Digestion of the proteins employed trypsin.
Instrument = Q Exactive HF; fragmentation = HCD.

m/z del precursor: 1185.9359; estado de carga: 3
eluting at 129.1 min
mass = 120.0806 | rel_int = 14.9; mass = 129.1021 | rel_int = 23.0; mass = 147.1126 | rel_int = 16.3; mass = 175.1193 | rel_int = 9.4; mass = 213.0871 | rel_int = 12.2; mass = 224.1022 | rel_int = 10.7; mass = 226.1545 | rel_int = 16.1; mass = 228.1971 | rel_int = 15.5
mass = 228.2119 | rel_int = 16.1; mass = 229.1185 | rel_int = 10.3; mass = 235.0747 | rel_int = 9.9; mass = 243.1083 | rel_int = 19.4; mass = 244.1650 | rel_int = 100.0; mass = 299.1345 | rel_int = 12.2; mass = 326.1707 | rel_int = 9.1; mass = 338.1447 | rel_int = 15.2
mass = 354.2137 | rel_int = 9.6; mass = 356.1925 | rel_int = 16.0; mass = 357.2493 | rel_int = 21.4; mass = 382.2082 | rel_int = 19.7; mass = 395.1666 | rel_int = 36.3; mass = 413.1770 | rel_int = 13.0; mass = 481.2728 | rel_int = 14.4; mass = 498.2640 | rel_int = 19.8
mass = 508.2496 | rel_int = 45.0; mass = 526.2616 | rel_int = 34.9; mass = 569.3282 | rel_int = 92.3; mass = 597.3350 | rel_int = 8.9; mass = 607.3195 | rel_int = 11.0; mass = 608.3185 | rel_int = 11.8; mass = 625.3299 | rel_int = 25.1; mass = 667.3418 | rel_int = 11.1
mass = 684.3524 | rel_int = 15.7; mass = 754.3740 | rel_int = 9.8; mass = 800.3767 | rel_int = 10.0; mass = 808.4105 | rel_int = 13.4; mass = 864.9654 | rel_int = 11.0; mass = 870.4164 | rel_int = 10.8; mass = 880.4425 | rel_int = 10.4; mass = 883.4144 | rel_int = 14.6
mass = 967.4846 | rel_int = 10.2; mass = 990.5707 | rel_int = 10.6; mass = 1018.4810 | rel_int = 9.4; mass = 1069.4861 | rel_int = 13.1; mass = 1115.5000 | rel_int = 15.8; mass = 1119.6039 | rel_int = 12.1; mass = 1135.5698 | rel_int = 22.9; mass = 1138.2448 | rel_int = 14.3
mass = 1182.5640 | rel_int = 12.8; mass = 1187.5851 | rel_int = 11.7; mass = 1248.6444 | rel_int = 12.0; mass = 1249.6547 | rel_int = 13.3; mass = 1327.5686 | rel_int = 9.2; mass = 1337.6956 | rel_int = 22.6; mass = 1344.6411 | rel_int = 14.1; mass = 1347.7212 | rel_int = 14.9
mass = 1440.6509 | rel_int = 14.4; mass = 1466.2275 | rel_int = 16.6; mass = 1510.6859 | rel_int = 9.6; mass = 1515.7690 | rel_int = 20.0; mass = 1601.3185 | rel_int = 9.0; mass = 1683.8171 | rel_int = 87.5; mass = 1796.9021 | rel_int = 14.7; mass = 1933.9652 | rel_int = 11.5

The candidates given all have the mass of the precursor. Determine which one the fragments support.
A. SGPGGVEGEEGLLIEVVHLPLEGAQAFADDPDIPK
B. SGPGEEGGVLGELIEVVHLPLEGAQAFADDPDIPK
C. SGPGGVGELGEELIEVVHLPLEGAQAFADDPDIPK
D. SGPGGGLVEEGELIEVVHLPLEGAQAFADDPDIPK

Option D. Count the b and y ions that match: 15 for A, 16 for B, 16 for C and 22 for D.

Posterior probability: 0.99
Peaks accounted for: 120.0806 imm. F, 129.1021 y1-H2O, 147.1126 y1, 213.0871 int(DP), 224.1022 b3-H2O, 226.1545 y2-H2O, 229.1185 int(VE), 244.1650 y2, 299.1345 b4, 326.1707 int(PDI), 338.1447 b5-H2O, 357.2493 y3, 382.2082 int(PGGGL), 395.1666 b6-H2O, 413.1770 b6, 481.2728 int(PGGGLV), 498.2640 a7, 508.2496 b7-H2O, 526.2616 b7, 569.3282 y5, 597.3350 a8, 607.3195 b8-H2O, 625.3299 b8, 684.3524 y6, 754.3740 b9, 870.4164 y8, 880.4425 b18^2+, 883.4144 b10, 967.4846 y18^2+, 1069.4861 b12, 1182.5640 b13, 1344.6411 y13, 1466.2275 y27^2+, 1515.7690 y28^2+, 1683.8171 y16, 1796.9021 y17, 1933.9652 y18